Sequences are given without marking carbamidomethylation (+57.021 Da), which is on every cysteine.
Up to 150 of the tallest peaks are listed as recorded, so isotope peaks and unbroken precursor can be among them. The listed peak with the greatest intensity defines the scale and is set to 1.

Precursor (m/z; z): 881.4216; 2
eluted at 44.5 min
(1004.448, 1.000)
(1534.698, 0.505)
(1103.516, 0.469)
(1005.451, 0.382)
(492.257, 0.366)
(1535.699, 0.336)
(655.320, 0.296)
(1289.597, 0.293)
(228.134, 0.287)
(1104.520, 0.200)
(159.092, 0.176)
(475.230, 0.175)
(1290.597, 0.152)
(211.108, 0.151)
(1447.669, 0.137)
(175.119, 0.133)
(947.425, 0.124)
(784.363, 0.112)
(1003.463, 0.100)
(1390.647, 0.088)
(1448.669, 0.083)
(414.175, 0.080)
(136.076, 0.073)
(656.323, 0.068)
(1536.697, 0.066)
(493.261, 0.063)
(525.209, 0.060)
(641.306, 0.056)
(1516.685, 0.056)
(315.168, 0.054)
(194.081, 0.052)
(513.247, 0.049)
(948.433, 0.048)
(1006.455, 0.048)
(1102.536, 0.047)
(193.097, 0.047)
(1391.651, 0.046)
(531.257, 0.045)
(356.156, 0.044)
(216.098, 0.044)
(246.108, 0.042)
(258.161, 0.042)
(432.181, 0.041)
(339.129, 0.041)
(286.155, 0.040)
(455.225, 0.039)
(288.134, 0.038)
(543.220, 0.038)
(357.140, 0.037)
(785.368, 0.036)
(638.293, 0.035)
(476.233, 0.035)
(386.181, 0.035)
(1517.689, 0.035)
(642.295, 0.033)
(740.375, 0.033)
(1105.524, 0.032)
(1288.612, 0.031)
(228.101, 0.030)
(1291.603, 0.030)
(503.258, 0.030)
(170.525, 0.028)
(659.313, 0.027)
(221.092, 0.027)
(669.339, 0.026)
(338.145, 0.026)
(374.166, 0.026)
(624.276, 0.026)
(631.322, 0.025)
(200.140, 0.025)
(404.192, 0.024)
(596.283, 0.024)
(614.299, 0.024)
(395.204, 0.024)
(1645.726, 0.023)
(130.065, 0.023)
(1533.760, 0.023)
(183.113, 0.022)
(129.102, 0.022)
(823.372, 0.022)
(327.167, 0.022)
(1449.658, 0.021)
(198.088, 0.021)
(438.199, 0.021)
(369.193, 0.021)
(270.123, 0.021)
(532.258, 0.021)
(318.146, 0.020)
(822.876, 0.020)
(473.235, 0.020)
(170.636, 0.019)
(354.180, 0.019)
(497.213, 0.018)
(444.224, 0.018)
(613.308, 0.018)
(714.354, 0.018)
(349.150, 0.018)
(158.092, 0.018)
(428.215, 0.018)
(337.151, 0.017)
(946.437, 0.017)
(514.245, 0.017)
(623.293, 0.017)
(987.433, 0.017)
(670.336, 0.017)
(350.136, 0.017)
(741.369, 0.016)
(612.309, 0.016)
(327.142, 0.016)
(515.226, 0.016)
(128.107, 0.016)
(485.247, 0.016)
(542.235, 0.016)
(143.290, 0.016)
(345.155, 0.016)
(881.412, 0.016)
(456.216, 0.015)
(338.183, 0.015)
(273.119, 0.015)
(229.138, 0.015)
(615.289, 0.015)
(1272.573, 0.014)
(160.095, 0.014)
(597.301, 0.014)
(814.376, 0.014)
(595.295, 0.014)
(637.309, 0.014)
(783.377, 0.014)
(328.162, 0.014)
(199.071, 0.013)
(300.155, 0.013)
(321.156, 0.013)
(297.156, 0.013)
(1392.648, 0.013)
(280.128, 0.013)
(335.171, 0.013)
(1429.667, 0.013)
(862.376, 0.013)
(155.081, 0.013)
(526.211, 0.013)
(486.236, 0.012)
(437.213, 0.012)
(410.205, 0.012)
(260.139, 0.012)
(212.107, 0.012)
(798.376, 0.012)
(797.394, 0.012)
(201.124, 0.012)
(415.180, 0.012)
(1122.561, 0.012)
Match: VQSGTWVGYQ[Deamidated]YPGYR (near certain)
Elemental formula: C82H112N20O24; Error: +7.3 ppm; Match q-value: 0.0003; Source protein: Beta-crystallin B2 (CRYBB2, P43320); Position in protein: 146-160
Identified fragments:
ion	m/z
y8	1004.448
y13	1534.698
y9	1103.516
y8 isotope	1005.451
y4	492.257
y13 isotope	1535.699
y5	655.320
y10	1289.597
b2	228.134
y9 isotope	1104.520
W immonium	159.092
y4-NH3	475.230
y10 isotope	1290.597
b2-NH3	211.108
y12	1447.669
y1	175.119
y7	947.425
y6	784.363
y11	1390.647
y12 isotope	1448.669
Y immonium	136.076
y5 isotope	656.323
y13 2nd isotope	1536.697
y4 isotope	493.261
b6-H2O	641.306
y13-H2O	1516.685
b3	315.168
y7 isotope	948.433
y8 2nd isotope	1006.455
int(GY-CO)	193.097
y11 isotope	1391.651
int(QS)	216.098
int(SGT)	246.108
int(WV-CO)	258.161
int(WV)	286.155
b5-H2O	455.225
int(TW)	288.134
y6 isotope	785.368
y5-NH3	638.293
y4-NH3 isotope	476.233
y13-H2O isotope	1517.689
b6-NH3	642.295
b7-H2O	740.375
y9 2nd isotope	1105.524
y10 2nd isotope	1291.603
b6	659.313
int(GY)	221.092
int(QSGT)	374.166
a6	631.322
a2	200.140
y3	395.204
y14-NH3	1645.726
y14-H2O(2+) isotope	823.372
int(QS-H2O)	198.088
int(TW-H2O)	270.123
int(YPG)	318.146
y14-H2O(2+)	822.876
b5	473.235
b4-H2O	354.180
int(GTWV)	444.224
y1-NH3	158.092
int(GYQ[Deamidated])	350.136
int(GTW)	345.155
precursor(2+)	881.412
y2	338.183
int(QSG)	273.119
b2 isotope	229.138
y10-NH3	1272.573
W immonium isotope	160.095
y2-NH3	321.156
b3-H2O	297.156
y11 2nd isotope	1392.648
y12-H2O	1429.667
int(PG)	155.081
int(TW-CO)	260.139
b8-NH3	798.376
b8-H2O	797.394

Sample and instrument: The sample comes from Homo sapiens. The sample: material: lens fiber cells; extract: urea-soluble fraction; lens region: inner nucleus. The peptides result from digestion with trypsin. Instrument: Q Exactive, HCD.